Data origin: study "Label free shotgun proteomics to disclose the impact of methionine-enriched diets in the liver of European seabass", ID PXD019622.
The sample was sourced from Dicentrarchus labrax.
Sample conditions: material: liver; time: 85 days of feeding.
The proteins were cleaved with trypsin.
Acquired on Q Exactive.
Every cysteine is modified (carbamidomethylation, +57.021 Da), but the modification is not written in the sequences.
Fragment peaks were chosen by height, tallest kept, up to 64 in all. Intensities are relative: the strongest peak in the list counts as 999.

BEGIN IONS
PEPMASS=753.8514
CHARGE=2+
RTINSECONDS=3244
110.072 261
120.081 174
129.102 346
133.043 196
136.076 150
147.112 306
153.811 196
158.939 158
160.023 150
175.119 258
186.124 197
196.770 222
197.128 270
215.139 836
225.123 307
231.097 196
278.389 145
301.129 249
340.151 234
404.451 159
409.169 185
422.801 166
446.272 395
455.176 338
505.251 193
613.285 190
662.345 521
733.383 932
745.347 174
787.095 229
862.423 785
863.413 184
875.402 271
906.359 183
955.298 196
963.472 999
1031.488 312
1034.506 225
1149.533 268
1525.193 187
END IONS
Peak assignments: 175.119 y1 +R | 446.272 y4 +GLT | 662.345 y6 +SE | 733.383 y7 +A | 862.423 y8 +E | 963.472 y9 +T | 1034.506 y10 +A | 1149.533 y11 +D | 225.123 b2-18 | 340.151 b3-18 | 455.176 b4-18 | 215.139 a2 | 231.097 internal TE
ID: ELDDATEASEGLTR, firm, 99%
PTMs: none
Theoretical neutral mass: 1505.6845 Da
Matched intensity: 53%
Cleavages seen: 8 of 13
Protein: Myosin, heavy chain 10, non-muscle (LOC127354065, A0A8C4I0J8)
Taxon: Dicentrarchus labrax